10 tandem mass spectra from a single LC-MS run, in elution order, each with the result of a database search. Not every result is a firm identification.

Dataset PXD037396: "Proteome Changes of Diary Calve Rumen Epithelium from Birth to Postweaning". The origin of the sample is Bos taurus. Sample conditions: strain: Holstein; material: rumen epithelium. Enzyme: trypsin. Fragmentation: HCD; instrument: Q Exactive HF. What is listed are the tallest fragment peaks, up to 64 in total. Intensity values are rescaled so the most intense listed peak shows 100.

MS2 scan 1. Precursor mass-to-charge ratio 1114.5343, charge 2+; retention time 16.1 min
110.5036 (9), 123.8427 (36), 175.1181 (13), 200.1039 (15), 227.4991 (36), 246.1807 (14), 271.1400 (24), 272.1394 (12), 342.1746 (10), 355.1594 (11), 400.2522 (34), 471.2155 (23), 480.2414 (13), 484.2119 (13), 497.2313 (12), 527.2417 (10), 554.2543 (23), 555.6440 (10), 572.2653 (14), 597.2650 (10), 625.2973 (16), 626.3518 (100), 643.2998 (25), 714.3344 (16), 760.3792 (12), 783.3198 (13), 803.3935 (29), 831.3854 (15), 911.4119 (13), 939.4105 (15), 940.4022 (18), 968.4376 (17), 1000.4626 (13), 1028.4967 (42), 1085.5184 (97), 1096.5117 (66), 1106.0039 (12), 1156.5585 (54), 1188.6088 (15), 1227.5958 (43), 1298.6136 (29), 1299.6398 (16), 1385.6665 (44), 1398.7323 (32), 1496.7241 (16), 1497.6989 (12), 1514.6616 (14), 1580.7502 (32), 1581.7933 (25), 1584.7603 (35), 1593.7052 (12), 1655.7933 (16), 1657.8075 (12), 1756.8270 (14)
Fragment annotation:
| m/z | ion |
|---|---|
| 246.1807 | y2 |
| 803.3935 | y7 |
| 1028.4967 | y9 |
| 1085.5184 | y10 |
| 1156.5585 | y11 |
| 1227.5958 | y12 |
| 1298.6136 | y13 |
| 1385.6665 | y14 |
| 1584.7603 | y16 |
| 1655.7933 | y17 |
| 1756.8270 | y18 |
| 271.1400 | b3 |
| 342.1746 | b4 |
| 471.2155 | b5 |
| 572.2653 | b6 |
| 643.2998 | b7 |
| 714.3344 | b8 |
| 1000.4626 | b11 |
| 554.2543 | b6-H2O |
| 625.2973 | b7-H2O |
| 911.4119 | b10-H2O |
| 200.1039 | internal AQ |
Hits:
* AAQAETAAQSAAAGPQGQEQDVK picked at isotope +1 (0.99)
Molecular formula: C90H147N29O37

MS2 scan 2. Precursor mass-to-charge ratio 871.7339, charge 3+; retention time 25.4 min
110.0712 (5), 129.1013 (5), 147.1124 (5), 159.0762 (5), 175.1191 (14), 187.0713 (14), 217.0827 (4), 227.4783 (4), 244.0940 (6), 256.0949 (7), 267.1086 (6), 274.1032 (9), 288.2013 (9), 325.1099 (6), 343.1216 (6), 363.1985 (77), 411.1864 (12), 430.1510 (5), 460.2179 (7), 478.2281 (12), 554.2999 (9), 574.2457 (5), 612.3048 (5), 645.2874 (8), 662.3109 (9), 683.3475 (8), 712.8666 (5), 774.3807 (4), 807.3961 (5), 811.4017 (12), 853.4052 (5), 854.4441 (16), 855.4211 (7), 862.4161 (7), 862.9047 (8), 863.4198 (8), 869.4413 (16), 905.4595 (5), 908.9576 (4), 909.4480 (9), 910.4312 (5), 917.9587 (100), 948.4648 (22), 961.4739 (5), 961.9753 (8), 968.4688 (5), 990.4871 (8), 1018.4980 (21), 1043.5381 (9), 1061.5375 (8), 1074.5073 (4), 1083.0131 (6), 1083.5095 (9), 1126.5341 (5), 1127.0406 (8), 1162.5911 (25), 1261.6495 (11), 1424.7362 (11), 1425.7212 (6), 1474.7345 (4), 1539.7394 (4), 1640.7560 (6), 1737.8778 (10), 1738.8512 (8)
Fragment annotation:
| m/z | ion |
|---|---|
| 175.1191 | y1 |
| 288.2013 | y2 |
| 554.2999 | y4 |
| 683.3475 | y5 |
| 811.4017 | y6 |
| 948.4648 | y7 |
| 1061.5375 | y8 |
| 1162.5911 | y9 |
| 1261.6495 | y10 |
| 1424.7362 | y11 |
| 712.8666 | y11++ |
| 1539.7394 | y12 |
| 1737.8778 | y14 |
| 869.4413 | y14++ |
| 917.9587 | y15++ |
| 961.4739 | y16++ |
| 1018.4980 | y18++ |
| 1083.0131 | y19++ |
| 1126.5341 | y20++ |
| 187.0713 | b2 |
| 274.1032 | b3 |
| 1043.5381 | y8-H2O |
| 908.9576 | y15-H2O++ |
| 909.4480 | y15-NH3++ |
| 1074.5073 | y19-NH3++ |
| 256.0949 | b3-H2O |
| 343.1216 | b4-H2O |
| 430.1510 | b5-H2O |
| 159.0762 | a2 |
| 217.0827 | internal SE |
| 244.0940 | internal EGG |
| 267.1086 | internal EH |
| 411.1864 | internal PPTD |
| 110.0712 | imm(H) |
| 961.9753 | y16++ iso1 |
| 1083.5095 | y19++ iso1 |
| 1127.0406 | y20++ iso1 |
Hits:
* ADSSSEGGSPPTDYVTLHQEHELR picked at isotope +1 (0.99)
Molecular formula: C109H166N32O43
From protein: Sad1 and UNC84 domain containing 1 (SUN1, A0AAA9TPL0)

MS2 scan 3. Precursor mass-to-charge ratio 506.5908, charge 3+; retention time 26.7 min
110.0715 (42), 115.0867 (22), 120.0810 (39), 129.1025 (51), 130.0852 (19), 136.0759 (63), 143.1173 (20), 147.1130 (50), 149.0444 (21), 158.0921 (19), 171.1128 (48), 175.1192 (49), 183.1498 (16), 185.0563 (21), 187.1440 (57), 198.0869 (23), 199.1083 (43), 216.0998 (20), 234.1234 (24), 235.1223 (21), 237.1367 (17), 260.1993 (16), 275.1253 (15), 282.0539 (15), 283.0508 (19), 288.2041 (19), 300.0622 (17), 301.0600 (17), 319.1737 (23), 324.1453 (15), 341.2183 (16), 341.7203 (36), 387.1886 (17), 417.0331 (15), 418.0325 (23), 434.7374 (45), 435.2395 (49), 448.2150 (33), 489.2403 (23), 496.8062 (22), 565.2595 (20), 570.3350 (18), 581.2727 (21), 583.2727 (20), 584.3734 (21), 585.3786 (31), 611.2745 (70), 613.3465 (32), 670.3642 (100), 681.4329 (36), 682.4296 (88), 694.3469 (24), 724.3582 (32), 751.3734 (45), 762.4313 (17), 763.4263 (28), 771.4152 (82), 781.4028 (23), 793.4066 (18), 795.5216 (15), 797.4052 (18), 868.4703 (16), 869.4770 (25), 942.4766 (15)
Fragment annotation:
| m/z | ion |
|---|---|
| 175.1192 | y1 |
| 319.1737 | y3 |
| 448.2150 | y4 |
| 611.2745 | y5 |
| 724.3582 | y6 |
| 237.1367 | b2 |
| 583.2727 | b5 |
| 793.4066 | b7 |
| 158.0921 | y1-NH3 |
| 216.0998 | y4-NH3++ |
| 565.2595 | b5-H2O |
| 110.0715 | imm(H) |
| 136.0759 | imm(Y) |
Hits:
* VHC(cam)VSPLLYESGR picked at isotope +1 (0.99)
Molecular formula: C66H105N19O20S
From protein: Sushi domain containing 2 (SUSD2, F1MSE7)

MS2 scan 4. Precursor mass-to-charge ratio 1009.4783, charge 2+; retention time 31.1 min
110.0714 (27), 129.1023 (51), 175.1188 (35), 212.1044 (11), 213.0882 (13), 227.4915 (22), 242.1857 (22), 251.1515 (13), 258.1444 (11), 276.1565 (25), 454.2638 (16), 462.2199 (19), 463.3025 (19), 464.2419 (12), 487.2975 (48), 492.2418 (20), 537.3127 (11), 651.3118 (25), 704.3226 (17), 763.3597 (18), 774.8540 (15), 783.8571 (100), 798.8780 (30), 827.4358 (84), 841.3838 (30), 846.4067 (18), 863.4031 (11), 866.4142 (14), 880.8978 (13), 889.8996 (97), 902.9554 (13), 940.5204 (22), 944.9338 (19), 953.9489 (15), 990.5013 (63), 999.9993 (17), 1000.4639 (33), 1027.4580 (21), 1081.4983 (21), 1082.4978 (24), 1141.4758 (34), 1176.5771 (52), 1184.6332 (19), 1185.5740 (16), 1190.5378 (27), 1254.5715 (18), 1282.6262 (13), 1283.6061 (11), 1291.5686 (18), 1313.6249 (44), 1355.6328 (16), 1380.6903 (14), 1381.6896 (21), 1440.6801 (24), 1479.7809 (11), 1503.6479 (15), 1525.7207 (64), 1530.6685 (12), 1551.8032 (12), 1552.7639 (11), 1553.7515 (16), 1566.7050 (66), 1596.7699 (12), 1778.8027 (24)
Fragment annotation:
| m/z | ion |
|---|---|
| 175.1188 | y1 |
| 487.2975 | y4 |
| 827.4358 | y7 |
| 990.5013 | y8 |
| 1176.5771 | y9 |
| 1313.6249 | y10 |
| 1525.7207 | y12 |
| 763.3597 | y12++ |
| 1596.7699 | y13 |
| 798.8780 | y13++ |
| 863.4031 | y14++ |
| 944.9338 | y15++ |
| 492.2418 | b4 |
| 704.3226 | b6 |
| 841.3838 | b7 |
| 1027.4580 | b8 |
| 1190.5378 | b9 |
| 1530.6685 | b12 |
| 1000.4639 | precursor-NH3++ |
| 213.0882 | internal PD |
| 110.0714 | imm(H) |
Hits:
* KYEAPDHWYPQDLQAR picked at isotope +1 (0.99)
Molecular formula: C92H129N25O27

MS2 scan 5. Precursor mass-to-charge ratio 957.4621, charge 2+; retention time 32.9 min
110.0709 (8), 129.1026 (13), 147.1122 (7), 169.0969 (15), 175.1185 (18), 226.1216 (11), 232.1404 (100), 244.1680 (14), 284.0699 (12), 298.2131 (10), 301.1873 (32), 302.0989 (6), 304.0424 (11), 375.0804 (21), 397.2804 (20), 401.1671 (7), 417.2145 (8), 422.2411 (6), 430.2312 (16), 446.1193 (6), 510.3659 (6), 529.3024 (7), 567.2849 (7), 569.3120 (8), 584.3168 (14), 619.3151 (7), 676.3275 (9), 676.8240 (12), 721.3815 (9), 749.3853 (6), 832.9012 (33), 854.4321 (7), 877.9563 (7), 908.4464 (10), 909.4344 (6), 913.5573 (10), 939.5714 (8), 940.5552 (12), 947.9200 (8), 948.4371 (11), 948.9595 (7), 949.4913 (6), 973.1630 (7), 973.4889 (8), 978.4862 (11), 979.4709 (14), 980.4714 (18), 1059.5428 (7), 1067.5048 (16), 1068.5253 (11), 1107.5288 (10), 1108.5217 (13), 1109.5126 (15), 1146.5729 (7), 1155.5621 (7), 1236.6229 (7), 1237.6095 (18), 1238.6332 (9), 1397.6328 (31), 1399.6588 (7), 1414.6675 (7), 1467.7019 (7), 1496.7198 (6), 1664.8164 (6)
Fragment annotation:
| m/z | ion |
|---|---|
| 175.1185 | y1 |
| 584.3168 | y6 |
| 721.3815 | y7 |
| 980.4714 | y9 |
| 1067.5048 | y10 |
| 1237.6095 | y12 |
| 619.3151 | y12++ |
| 1397.6328 | y13 |
| 1496.7198 | y14 |
| 1664.8164 | y16 |
| 832.9012 | y16++ |
| 417.2145 | b4 |
| 567.2849 | y6-NH3 |
| 948.4371 | precursor-NH3++ |
| 110.0709 | imm(H) |
Hits:
* FTPAVC(cam)GLSC(cam)VHGPTGPR picked at isotope +1 (0.99)
Molecular formula: C82H129N25O24S2
From protein: Latent-transforming growth factor beta-binding protein 4 (LTBP4, A0AAA9T4E5)

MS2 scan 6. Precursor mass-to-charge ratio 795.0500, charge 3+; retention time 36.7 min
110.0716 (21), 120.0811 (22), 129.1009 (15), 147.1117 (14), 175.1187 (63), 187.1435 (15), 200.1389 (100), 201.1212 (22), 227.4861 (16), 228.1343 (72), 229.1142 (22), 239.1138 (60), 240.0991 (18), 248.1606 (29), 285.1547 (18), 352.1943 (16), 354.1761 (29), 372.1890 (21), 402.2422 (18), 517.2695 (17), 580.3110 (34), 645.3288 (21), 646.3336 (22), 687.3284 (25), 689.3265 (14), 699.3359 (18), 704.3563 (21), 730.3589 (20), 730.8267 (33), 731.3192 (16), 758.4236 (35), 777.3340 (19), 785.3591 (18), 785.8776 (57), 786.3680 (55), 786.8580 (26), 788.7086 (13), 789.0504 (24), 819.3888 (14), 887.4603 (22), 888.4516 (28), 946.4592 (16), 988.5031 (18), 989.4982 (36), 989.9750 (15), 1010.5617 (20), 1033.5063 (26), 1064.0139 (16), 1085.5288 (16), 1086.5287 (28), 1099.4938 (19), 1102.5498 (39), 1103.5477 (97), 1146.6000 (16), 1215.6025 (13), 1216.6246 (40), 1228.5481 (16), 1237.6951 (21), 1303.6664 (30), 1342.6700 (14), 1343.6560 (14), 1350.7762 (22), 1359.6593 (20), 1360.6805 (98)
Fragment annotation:
| m/z | ion |
|---|---|
| 175.1187 | y1 |
| 704.3563 | y6 |
| 819.3888 | y7 |
| 1033.5063 | y9 |
| 1146.6000 | y10 |
| 946.4592 | y17++ |
| 989.9750 | y18++ |
| 687.3284 | y6-NH3 |
| 239.1138 | b2-H2O |
| 240.0991 | b2-NH3 |
| 788.7086 | precursor-H2O+++ |
| 110.0716 | imm(H) |
| 120.0811 | imm(F) |
Hits:
* QQFSGIDEHGHLTIDTELEGR picked at isotope +1 (0.90)
Molecular formula: C101H156N30O37
From protein: Nidogen-1 (NID1, A6QNS6)

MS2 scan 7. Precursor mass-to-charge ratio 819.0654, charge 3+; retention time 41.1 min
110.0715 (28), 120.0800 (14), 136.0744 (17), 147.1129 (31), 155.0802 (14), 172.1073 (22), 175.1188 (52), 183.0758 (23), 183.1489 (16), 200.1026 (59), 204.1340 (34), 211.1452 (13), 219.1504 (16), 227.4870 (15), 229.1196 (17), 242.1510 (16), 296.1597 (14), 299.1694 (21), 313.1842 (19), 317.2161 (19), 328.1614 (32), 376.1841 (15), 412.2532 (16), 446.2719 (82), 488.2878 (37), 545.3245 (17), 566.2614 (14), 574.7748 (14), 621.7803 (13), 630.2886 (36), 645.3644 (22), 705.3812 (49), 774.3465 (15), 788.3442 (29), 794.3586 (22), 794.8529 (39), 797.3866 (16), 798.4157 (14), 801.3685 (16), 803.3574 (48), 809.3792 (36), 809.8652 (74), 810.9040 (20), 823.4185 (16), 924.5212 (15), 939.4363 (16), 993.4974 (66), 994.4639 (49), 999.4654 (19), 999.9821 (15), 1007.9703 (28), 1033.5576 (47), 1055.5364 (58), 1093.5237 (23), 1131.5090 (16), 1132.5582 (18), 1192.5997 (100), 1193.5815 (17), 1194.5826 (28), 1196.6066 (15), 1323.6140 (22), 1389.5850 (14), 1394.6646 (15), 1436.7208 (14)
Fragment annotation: none made
Hits: unknown

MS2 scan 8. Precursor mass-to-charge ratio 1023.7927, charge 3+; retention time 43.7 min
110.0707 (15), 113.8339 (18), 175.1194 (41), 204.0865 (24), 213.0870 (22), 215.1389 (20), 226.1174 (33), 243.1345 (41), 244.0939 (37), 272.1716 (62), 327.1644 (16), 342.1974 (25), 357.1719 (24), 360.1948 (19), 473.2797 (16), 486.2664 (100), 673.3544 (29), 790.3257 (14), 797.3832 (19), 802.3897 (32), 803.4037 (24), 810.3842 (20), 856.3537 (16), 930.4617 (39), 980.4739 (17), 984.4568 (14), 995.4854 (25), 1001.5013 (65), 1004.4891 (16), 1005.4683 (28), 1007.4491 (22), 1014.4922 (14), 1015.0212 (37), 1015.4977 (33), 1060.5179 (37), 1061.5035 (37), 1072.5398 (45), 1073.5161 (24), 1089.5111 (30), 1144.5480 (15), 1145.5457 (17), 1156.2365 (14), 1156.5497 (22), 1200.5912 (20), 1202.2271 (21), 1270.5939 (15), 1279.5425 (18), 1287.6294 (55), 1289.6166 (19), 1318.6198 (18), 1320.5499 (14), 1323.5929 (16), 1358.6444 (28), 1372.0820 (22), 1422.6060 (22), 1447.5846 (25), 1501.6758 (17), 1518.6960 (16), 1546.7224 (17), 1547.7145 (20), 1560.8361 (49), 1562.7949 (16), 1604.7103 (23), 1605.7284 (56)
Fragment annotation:
| m/z | ion |
|---|---|
| 175.1194 | y1 |
| 360.1948 | y3 |
| 473.2797 | y4 |
| 673.3544 | y6 |
| 802.3897 | y7 |
| 930.4617 | y8 |
| 1001.5013 | y9 |
| 1072.5398 | y10 |
| 1200.5912 | y11 |
| 1287.6294 | y12 |
| 1358.6444 | y13 |
| 1546.7224 | y15 |
| 1320.5499 | b11 |
| 790.3257 | b14++ |
| 984.4568 | y9-NH3 |
| 1270.5939 | y12-NH3 |
| 797.3832 | b7-H2O |
| 1547.7145 | y15 iso1 |
Hits:
* KKQEDADQDMMMAGMASQAAQEAEINAR picked at isotope +1 (0.99)
Molecular formula: C121H202N38O47S4
From protein: Laminin subunit gamma-1 (LAMC1, F1MD77)

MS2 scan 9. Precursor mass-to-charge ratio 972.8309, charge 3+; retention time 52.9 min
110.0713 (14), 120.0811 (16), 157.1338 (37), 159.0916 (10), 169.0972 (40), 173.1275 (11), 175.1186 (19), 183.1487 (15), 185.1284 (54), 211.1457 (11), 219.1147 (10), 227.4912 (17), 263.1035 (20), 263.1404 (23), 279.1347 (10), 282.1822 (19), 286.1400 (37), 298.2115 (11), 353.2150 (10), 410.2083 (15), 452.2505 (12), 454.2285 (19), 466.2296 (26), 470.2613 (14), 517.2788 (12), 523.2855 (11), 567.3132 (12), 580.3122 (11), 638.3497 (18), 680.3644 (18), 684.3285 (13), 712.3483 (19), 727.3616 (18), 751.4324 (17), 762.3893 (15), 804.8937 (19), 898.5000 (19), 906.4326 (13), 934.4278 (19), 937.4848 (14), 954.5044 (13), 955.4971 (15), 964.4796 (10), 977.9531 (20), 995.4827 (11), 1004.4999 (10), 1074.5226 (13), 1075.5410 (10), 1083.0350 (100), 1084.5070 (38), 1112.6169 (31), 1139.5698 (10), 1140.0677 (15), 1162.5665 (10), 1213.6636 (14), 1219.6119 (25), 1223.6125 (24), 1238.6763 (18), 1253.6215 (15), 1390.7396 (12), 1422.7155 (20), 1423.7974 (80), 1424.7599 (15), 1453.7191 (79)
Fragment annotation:
| m/z | ion |
|---|---|
| 175.1186 | y1 |
| 762.3893 | y6 |
| 1075.5410 | y9 |
| 1219.6119 | y11 |
| 1453.7191 | y13 |
| 727.3616 | y13++ |
| 934.4278 | y17++ |
| 977.9531 | y18++ |
| 1083.0350 | y20++ |
| 1139.5698 | y21++ |
| 1223.6125 | y23++ |
| 1422.7155 | y27++ |
| 185.1284 | b2 |
| 298.2115 | b3 |
| 470.2613 | b5 |
| 567.3132 | b6 |
| 638.3497 | b7 |
| 751.4324 | b8 |
| 1074.5226 | y20-NH3++ |
| 452.2505 | b5-H2O |
| 157.1338 | a2 |
| 169.0972 | internal PA |
| 183.1487 | internal LP-CO |
| 211.1457 | internal LP |
| 282.1822 | internal PAL |
| 286.1400 | internal LGD |
| 110.0713 | imm(H) |
| 1140.0677 | y21++ iso1 |
Hits:
* ALLGDPALPLSGPMEPHGSALESLQC(cam)VR picked at isotope +1 (0.99)
Molecular formula: C126H207N35O40S2
From protein: Histone deacetylase 10 (HDAC10, G5E5E4)

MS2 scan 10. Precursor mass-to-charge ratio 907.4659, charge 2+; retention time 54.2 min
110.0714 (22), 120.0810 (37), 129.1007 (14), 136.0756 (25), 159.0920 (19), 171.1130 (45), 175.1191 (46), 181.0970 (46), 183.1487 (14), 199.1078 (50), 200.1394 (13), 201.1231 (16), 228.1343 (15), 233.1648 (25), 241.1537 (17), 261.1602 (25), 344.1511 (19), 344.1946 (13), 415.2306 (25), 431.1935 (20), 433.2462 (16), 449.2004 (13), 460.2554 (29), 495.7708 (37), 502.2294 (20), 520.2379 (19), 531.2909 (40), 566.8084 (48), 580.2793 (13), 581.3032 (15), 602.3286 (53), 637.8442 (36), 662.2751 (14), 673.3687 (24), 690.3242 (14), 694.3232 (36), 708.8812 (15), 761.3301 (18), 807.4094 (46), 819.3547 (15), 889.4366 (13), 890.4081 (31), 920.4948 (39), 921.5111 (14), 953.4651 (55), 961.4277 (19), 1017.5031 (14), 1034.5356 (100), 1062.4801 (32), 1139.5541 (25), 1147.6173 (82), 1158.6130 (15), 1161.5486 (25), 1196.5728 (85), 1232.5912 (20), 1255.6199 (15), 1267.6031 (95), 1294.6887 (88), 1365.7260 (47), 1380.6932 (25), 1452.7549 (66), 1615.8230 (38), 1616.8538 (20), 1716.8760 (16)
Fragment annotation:
| m/z | ion |
|---|---|
| 175.1191 | y1 |
| 580.2793 | y4 |
| 694.3232 | y5 |
| 807.4094 | y6 |
| 920.4948 | y7 |
| 1034.5356 | y8 |
| 1147.6173 | y9 |
| 1294.6887 | y10 |
| 1365.7260 | y11 |
| 1452.7549 | y12 |
| 1615.8230 | y13 |
| 1716.8760 | y14 |
| 199.1078 | b2 |
| 449.2004 | b4 |
| 520.2379 | b5 |
| 1017.5031 | y8-NH3 |
| 181.0970 | b2-H2O |
| 431.1935 | b4-H2O |
| 502.2294 | b5-H2O |
| 171.1130 | a2 |
| 200.1394 | internal LN-CO |
| 228.1343 | internal LN |
| 233.1648 | internal FL-CO |
| 261.1602 | internal FL |
| 120.0810 | imm(F) |
| 136.0756 | imm(Y) |
Hits:
* PTYSAFLNLLNNYQR (0.99)
Molecular formula: C83H124N22O24
Precursor error: +0.8 ppm
From protein: Uridylate-specific endoribonuclease (ENDOU, A6QLQ8)